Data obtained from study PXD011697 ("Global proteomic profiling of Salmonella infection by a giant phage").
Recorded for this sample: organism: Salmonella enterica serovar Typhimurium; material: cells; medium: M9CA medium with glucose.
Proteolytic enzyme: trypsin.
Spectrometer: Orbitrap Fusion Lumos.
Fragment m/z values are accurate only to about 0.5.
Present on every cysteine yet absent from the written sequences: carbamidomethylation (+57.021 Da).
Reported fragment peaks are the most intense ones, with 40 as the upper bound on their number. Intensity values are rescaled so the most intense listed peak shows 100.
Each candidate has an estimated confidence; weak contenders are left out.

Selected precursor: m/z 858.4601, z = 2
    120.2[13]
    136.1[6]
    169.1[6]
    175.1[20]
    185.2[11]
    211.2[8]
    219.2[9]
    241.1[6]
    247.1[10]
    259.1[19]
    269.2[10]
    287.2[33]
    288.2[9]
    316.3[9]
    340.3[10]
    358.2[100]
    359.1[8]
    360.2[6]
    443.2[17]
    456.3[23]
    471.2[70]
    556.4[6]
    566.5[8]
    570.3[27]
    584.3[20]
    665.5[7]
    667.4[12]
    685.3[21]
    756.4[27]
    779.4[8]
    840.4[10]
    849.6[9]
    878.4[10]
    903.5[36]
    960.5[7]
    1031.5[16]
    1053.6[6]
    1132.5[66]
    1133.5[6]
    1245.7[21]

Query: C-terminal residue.
Arginine, R.

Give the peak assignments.
175.1,y1 +R
288.2,y2 +L
456.3,y4 +PA
570.3,y5 +N
756.4,y7 +AD
903.5,y8 +F
1031.5,y9 +Q
1132.5,y10 +T
1245.7,y11 +I
287.2,b2 +[Delta:H(2)C(2)]-LM[Oxidation]
358.2,b3 +A
471.2,b4 +L
584.3,b5 +I
960.5,b8 +TQF
269.2,b2-H2O
340.3,b3-H2O
259.1,a2
443.2,a4
556.4,a5
667.4,b6-H2O or y6-H2O
685.3,y6 or b6
849.6,prec-H2O++
120.2,imm(F)
1133.5,y10 isotope

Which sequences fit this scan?
[Delta:H(2)C(2)]-LM[Oxidation]ALITQFADNPALR [strong, 90%]

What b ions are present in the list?
b2, b3, b4, b5 and b8.

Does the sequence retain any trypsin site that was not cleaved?
No missed cleavages.

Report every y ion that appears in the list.
y1, y2, y4, y5, y7, y8, y9, y10 and y11.

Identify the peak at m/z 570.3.
m/z 570.3 represents y5, namely the last 5 residues (NPALR), charge 1+.